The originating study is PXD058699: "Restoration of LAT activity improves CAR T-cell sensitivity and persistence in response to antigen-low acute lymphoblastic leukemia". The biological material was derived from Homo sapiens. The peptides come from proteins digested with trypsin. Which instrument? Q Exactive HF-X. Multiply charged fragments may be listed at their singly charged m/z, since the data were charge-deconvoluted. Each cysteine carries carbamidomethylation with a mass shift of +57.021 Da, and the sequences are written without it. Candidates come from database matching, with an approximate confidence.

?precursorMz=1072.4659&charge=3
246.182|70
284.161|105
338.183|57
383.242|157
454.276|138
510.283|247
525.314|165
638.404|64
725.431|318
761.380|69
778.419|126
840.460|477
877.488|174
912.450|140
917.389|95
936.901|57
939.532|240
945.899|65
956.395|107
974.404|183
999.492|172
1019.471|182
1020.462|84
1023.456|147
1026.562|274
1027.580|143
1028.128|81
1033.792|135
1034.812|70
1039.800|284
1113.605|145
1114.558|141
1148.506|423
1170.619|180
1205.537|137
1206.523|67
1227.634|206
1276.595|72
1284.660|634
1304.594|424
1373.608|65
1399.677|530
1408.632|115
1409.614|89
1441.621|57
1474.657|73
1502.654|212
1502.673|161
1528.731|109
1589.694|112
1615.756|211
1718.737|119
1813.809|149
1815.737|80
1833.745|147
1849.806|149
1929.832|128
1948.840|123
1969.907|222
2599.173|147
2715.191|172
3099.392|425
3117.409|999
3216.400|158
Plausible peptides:
1) TSITDSREEEGVS[Phospho]ESEDGGGSSVDSLAAHVK 75%
2) TSITDSREEEGVSES[Phospho]EDGGGSSVDSLAAHVK 20%
Positional isomers that this scan does not fully resolve.
Protein match: Centrosome-associated protein ALMS1 (ALMS1, Q8TCU4); Observed mass: 3214.376 Da
Assigned peaks, assuming the first:
y2	246.182
b3-18	284.161
y3	383.242
y4	454.276
y5	525.314
y6	638.404
y7	725.431
b7	761.380
y8	840.460
b17-98^2	917.389
y9	939.532
b18-98^2	945.899
y19^2	956.395
b19-98^2	974.404
b9	1019.471
y10	1026.562
parent-98^3	1039.800
y11	1113.605
b10	1148.506
y12	1170.619
b11	1205.537
y13	1227.634
y14	1284.660
b12	1304.594
b13-98	1373.608
y15	1399.677
y28-98^2	1408.632
b14-98	1502.654
y16	1528.731
b15-98	1589.694
y17	1615.756
b16-98	1718.737
y19-98	1813.809
b17-98	1833.745
y21-98	1969.907
y27-98	2715.191